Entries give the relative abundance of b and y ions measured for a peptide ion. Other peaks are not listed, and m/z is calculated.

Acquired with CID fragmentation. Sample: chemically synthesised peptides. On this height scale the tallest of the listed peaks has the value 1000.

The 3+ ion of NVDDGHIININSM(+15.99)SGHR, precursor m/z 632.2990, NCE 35
<peaks>
- [185.103,1] [y3++]
- [214.119,31] [b2]
- [302.137,3] [y5++]
- [312.178,14] [y2]
- [319.630,2] [b6++]
- [329.146,8] [b3]
- [345.653,19] [y6++]
- [369.199,23] [y3]
- [376.172,6] [b7++]
- [402.674,22] [y7++]
- [432.714,19] [b8++]
- [444.173,9] [b4]
- [456.231,298] [y4]
- [459.217,23] [y8++]
- [489.736,23] [b9++]
- [501.194,15] [b5]
- [516.238,39] [y9++]
- [546.278,27] [b10++]
- [572.780,67] [y10++]
- [603.267,46] [y5]
- [603.299,46] [b11++]
- [638.253,14] [b6]
- [646.815,13] [b12++]
- [690.299,73] [y6]
- [697.852,26] [y12++]
- [720.333,6] [b13++]
- [726.362,88] [y13++]
- [751.337,25] [b7]
- [763.849,9] [b14++]
- [783.876,114] [y14++]
- [792.360,6] [b15++]
- [804.342,81] [y7]
- [841.389,1000] [y15++]
- [860.889,35] [b16++]
- [864.421,31] [b8]
- [890.923,12] [y16++]
- [917.426,18] [y8]
- [978.464,41] [b9]
- [1031.469,20] [y9]
- [1091.548,16] [b10]
- [1144.553,15] [y10]
- [1205.591,7] [b11]
- [1257.637,4] [y11]
- [1292.623,1] [b12]
- [1526.690,1] [b14]
</peaks>

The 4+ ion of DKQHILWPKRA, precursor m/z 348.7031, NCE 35
<peaks>
- [122.568,1] [b2++]
- [170.420,13] [b4+++]
- [186.598,5] [b3++]
- [208.115,26] [b5+++]
- [236.156,167] [y4++]
- [244.129,27] [b2]
- [246.156,128] [y2]
- [255.127,249] [b4++]
- [257.494,10] [y6+++]
- [295.189,339] [y7+++]
- [311.669,223] [b5++]
- [329.195,416] [y5++]
- [340.187,1000] [b8+++]
- [340.875,236] [y8+++]
- [368.211,48] [b6++]
- [372.188,45] [b3]
- [374.251,125] [y3]
- [383.561,130] [y9+++]
- [385.737,922] [y6++]
- [426.259,368] [y10+++]
- [434.919,19] [b10+++]
- [442.279,832] [y7++]
- [461.251,63] [b7++]
- [471.304,897] [y4]
- [509.247,361] [b4]
- [573.825,2] [b9++]
- [574.838,26] [y9++]
- [622.331,9] [b5]
- [651.875,1] [b10++]
- [657.383,147] [y5]
- [735.415,9] [b6]
- [770.467,10] [y6]
- [883.551,1] [y7]
- [921.494,1] [b7]
</peaks>

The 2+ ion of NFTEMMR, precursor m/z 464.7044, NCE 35
<peaks>
- [175.119,61] [y1]
- [262.119,342] [b2]
- [306.159,31] [y2]
- [334.149,32] [y5++]
- [363.166,54] [b3]
- [407.683,90] [y6++]
- [437.200,128] [y3]
- [492.209,14] [b4]
- [566.242,141] [y4]
- [623.249,16] [b5]
- [667.290,1000] [y5]
- [754.290,65] [b6]
- [814.359,16] [y6]
</peaks>

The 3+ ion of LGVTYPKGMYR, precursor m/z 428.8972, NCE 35
<peaks>
- [171.113,84] [b2]
- [175.119,18] [y1]
- [235.115,11] [y3++]
- [270.181,31] [b3]
- [327.673,15] [y5++]
- [338.182,12] [y2]
- [371.229,23] [b4]
- [376.200,96] [y6++]
- [380.224,18] [b7++]
- [457.731,78] [y7++]
- [469.223,6] [y3]
- [474.255,12] [b9++]
- [508.255,245] [y8++]
- [526.244,18] [y4]
- [534.292,185] [b5]
- [557.789,648] [y9++]
- [586.300,1000] [y10++]
- [631.345,14] [b6]
- [654.339,7] [y5]
- [751.392,12] [y6]
- [759.440,15] [b7]
- [914.455,1] [y7]
</peaks>